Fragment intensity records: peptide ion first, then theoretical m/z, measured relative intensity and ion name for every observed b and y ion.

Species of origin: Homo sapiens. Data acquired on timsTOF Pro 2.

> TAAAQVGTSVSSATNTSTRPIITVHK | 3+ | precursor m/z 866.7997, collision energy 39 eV
m_z=244.129 abundance=36 ann=b3
m_z=284.172 abundance=34 ann=y2
m_z=315.166 abundance=51 ann=b4
m_z=443.225 abundance=27 ann=b5
m_z=542.293 abundance=100 ann=b6
m_z=597.372 abundance=27 ann=y5
m_z=599.315 abundance=33 ann=b7
m_z=700.362 abundance=15 ann=b8
m_z=734.418 abundance=24 ann=y13++
m_z=769.936 abundance=17 ann=y14++
m_z=787.394 abundance=35 ann=b9
m_z=813.452 abundance=38 ann=y15++
m_z=856.968 abundance=48 ann=y16++
m_z=906.502 abundance=44 ann=y17++
m_z=950.018 abundance=50 ann=y18++
m_z=1000.542 abundance=50 ann=y19++
m_z=1001.514 abundance=3 ann=b21++
m_z=1029.053 abundance=79 ann=y20++
m_z=1078.587 abundance=63 ann=y21++
m_z=1142.616 abundance=32 ann=y22++
m_z=1151.690 abundance=28 ann=y10
m_z=1178.135 abundance=25 ann=y23++
m_z=1213.654 abundance=34 ann=y24++

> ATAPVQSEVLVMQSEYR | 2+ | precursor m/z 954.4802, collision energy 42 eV
m_z=338.182 abundance=89 ann=y2
m_z=341.182 abundance=67 ann=b4
m_z=467.225 abundance=79 ann=y3
m_z=554.257 abundance=59 ann=y4
m_z=568.309 abundance=100 ann=b6
m_z=655.341 abundance=69 ann=b7
m_z=682.315 abundance=78 ann=y5
m_z=784.384 abundance=44 ann=b8
m_z=813.356 abundance=92 ann=y6
m_z=883.452 abundance=45 ann=b9
m_z=912.424 abundance=49 ann=y7
m_z=996.536 abundance=42 ann=b10
m_z=1025.508 abundance=60 ann=y8
m_z=1124.577 abundance=33 ann=y9
m_z=1226.645 abundance=35 ann=b12
m_z=1253.620 abundance=69 ann=y10
m_z=1340.651 abundance=64 ann=y11
m_z=1468.710 abundance=61 ann=y12

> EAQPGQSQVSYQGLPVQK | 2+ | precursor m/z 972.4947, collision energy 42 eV
m_z=374.240 abundance=49 ann=y3
m_z=471.293 abundance=100 ann=y4
m_z=611.278 abundance=53 ann=b6
m_z=641.398 abundance=46 ann=y6
m_z=698.310 abundance=51 ann=b7
m_z=769.457 abundance=41 ann=y7
m_z=826.369 abundance=47 ann=b8
m_z=925.437 abundance=24 ann=b9
m_z=1019.552 abundance=29 ann=y9
m_z=1118.620 abundance=24 ann=y10
m_z=1246.679 abundance=24 ann=y11
m_z=1303.591 abundance=30 ann=b12
m_z=1333.711 abundance=10 ann=y12
m_z=1360.613 abundance=46 ann=b13

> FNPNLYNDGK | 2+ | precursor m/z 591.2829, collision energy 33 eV
m_z=433.204 abundance=100 ann=y4
m_z=596.267 abundance=88 ann=y5
m_z=709.352 abundance=97 ann=y6
m_z=749.362 abundance=74 ann=b6
m_z=823.394 abundance=92 ann=y7
m_z=863.405 abundance=97 ann=b7
m_z=920.447 abundance=89 ann=y8
m_z=1034.490 abundance=35 ann=y9

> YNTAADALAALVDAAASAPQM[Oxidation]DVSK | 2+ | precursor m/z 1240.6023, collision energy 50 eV
m_z=820.387 abundance=100 ann=y7
m_z=962.458 abundance=51 ann=b10
m_z=1049.493 abundance=48 ann=y10
m_z=1075.542 abundance=79 ann=b11
m_z=1120.530 abundance=90 ann=y11
m_z=1405.663 abundance=38 ann=y14

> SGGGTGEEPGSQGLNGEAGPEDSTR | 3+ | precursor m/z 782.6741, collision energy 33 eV
m_z=363.199 abundance=79 ann=y3
m_z=478.226 abundance=59 ann=y4
m_z=546.215 abundance=100 ann=b7
m_z=607.268 abundance=54 ann=y5
m_z=675.258 abundance=73 ann=b8
m_z=704.321 abundance=44 ann=y6
m_z=761.342 abundance=50 ann=y7
m_z=832.380 abundance=65 ann=y8
m_z=836.382 abundance=83 ann=y17++
m_z=916.364 abundance=32 ann=b11
m_z=961.422 abundance=12 ann=y9
m_z=993.935 abundance=64 ann=y20++
m_z=1018.444 abundance=54 ann=y10
m_z=1101.444 abundance=54 ann=b13
m_z=1132.487 abundance=36 ann=y11
m_z=1214.528 abundance=42 ann=b14
m_z=1328.571 abundance=51 ann=b15

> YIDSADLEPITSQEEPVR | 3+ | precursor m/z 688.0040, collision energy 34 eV
m_z=371.240 abundance=48 ann=y3
m_z=379.196 abundance=34 ann=y6++
m_z=392.182 abundance=41 ann=b3
m_z=422.712 abundance=34 ann=y7++
m_z=473.235 abundance=43 ann=y8++
m_z=479.214 abundance=19 ann=b4
m_z=500.283 abundance=31 ann=y4
m_z=550.251 abundance=35 ann=b5
m_z=578.304 abundance=100 ann=y10++
m_z=629.325 abundance=59 ann=y5
m_z=642.825 abundance=37 ann=y11++
m_z=665.278 abundance=47 ann=b6
m_z=757.384 abundance=57 ann=y6
m_z=778.362 abundance=19 ann=b7
m_z=844.416 abundance=44 ann=y7
m_z=907.404 abundance=67 ann=b8
m_z=945.464 abundance=56 ann=y8
m_z=1004.457 abundance=18 ann=b9
m_z=1058.548 abundance=22 ann=y9
m_z=1117.541 abundance=21 ann=b10
m_z=1155.600 abundance=35 ann=y10
m_z=1218.589 abundance=13 ann=b11
m_z=1284.643 abundance=15 ann=y11
m_z=1305.621 abundance=16 ann=b12
m_z=1562.722 abundance=21 ann=b14

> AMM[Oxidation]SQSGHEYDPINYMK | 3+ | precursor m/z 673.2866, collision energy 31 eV
m_z=278.153 abundance=16 ann=y2
m_z=350.120 abundance=41 ann=b3
m_z=423.665 abundance=81 ann=b8++
m_z=437.152 abundance=68 ann=b4
m_z=441.217 abundance=76 ann=y3
m_z=488.187 abundance=68 ann=b9++
m_z=522.247 abundance=59 ann=y8++
m_z=555.260 abundance=48 ann=y4
m_z=565.211 abundance=39 ann=b5
m_z=569.718 abundance=25 ann=b10++
m_z=627.232 abundance=19 ann=b11++
m_z=675.758 abundance=50 ann=b12++
m_z=709.264 abundance=11 ann=b7
m_z=727.324 abundance=39 ann=y12++
m_z=765.396 abundance=55 ann=y6
m_z=791.354 abundance=57 ann=y13++
m_z=834.870 abundance=74 ann=y14++
m_z=880.423 abundance=79 ann=y7
m_z=908.387 abundance=100 ann=y15++
m_z=1043.487 abundance=45 ann=y8
m_z=1172.529 abundance=41 ann=y9

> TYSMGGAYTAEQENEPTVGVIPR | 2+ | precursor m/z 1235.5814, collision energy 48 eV
m_z=272.172 abundance=77 ann=y2
m_z=385.256 abundance=100 ann=y3
m_z=541.346 abundance=57 ann=y5
m_z=597.234 abundance=55 ann=b6
m_z=640.414 abundance=49 ann=y6
m_z=668.271 abundance=67 ann=b7
m_z=741.462 abundance=45 ann=y7
m_z=831.334 abundance=74 ann=b8
m_z=838.515 abundance=58 ann=y8
m_z=967.557 abundance=35 ann=y9
m_z=1210.643 abundance=50 ann=y11
m_z=1632.648 abundance=44 ann=b15

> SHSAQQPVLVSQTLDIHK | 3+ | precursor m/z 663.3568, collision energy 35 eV
m_z=284.172 abundance=68 ann=y2
m_z=312.130 abundance=34 ann=b3
m_z=320.146 abundance=100 ann=b6++
m_z=368.672 abundance=59 ann=b7++
m_z=383.167 abundance=41 ann=b4
m_z=397.256 abundance=31 ann=y3
m_z=418.206 abundance=46 ann=b8++
m_z=474.749 abundance=56 ann=b9++
m_z=511.226 abundance=44 ann=b5
m_z=512.283 abundance=16 ann=y4
m_z=520.790 abundance=37 ann=y9++
m_z=524.283 abundance=36 ann=b10++
m_z=625.367 abundance=72 ann=y5
m_z=639.284 abundance=53 ann=b6
m_z=675.393 abundance=47 ann=y12++
m_z=682.352 abundance=26 ann=b13++
m_z=726.414 abundance=61 ann=y6
m_z=736.337 abundance=37 ann=b7
m_z=835.406 abundance=63 ann=b8
m_z=854.473 abundance=42 ann=y7
m_z=882.486 abundance=41 ann=y16++
m_z=941.505 abundance=49 ann=y8
m_z=948.490 abundance=32 ann=b9
m_z=1040.573 abundance=6 ann=y9
m_z=1047.558 abundance=13 ann=b10
m_z=1153.658 abundance=26 ann=y10
m_z=1349.779 abundance=16 ann=y12

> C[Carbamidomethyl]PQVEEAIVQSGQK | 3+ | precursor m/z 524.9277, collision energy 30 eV
m_z=332.193 abundance=58 ann=y3
m_z=386.149 abundance=100 ann=b3
m_z=419.225 abundance=55 ann=y4
m_z=485.218 abundance=35 ann=b4
m_z=547.283 abundance=54 ann=y5
m_z=614.260 abundance=79 ann=b5
m_z=646.352 abundance=30 ann=y6
m_z=743.303 abundance=62 ann=b6
m_z=759.436 abundance=63 ann=y7
m_z=814.340 abundance=94 ann=b7
m_z=830.473 abundance=67 ann=y8
m_z=927.424 abundance=33 ann=b8

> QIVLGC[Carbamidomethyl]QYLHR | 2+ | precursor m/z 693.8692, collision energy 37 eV
m_z=312.178 abundance=45 ann=y2
m_z=425.262 abundance=60 ann=y3
m_z=454.302 abundance=50 ann=b4
m_z=588.325 abundance=100 ann=y4
m_z=716.384 abundance=36 ann=y5
m_z=876.414 abundance=43 ann=y6
m_z=933.436 abundance=46 ann=y7
m_z=1046.520 abundance=63 ann=y8